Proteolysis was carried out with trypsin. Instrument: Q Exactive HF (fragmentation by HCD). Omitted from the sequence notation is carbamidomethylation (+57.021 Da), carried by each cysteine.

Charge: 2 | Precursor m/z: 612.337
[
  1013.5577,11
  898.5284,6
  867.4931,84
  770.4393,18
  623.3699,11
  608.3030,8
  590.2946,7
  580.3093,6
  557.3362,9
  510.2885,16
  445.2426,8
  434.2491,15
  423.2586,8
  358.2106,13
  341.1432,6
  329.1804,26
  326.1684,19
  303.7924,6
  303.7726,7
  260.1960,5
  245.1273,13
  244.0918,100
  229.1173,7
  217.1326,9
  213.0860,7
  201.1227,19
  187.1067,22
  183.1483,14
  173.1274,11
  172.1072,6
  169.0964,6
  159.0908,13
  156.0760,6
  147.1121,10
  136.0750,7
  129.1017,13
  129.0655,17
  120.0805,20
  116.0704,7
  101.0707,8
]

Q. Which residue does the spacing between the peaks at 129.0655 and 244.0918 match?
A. Here the gap is 115.0263, a match for aspartate (D) with its residue mass of 115.0269.

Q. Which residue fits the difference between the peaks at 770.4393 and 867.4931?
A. Observed difference: 97.0538. Matching residue: proline (P). Residue mass: 97.0528.

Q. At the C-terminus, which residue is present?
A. It is lysine (K).

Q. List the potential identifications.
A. AGDLPFLSYLK (confidence 99%)

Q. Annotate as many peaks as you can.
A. b3 at 244.0918, y7 at 867.4931, Imm-F at 120.0805, LS internal at 201.1227, DLP internal at 326.1684, y6 at 770.4393, b2 at 129.0655, y4 at 510.2885, y7^2 at 434.2491, PF internal at 245.1273, LPF internal at 358.2106, y1-H2O at 129.1017, LS-CO internal at 173.1274, y5 at 623.3699, y1 at 147.1121, PF-CO internal at 217.1326, a2 at 101.0707, y3 at 423.2586, PFLSY internal at 608.3030, PFLS internal at 445.2426, DL internal at 229.1173, Imm-Y at 136.0750, y2 at 260.1960

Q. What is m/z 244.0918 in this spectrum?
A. m/z 244.0918 is labelled b3, which refers to the first 3 residues (AGD), charge 1+.

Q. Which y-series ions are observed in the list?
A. y1, y2, y3, y4, y5, y6 and y7.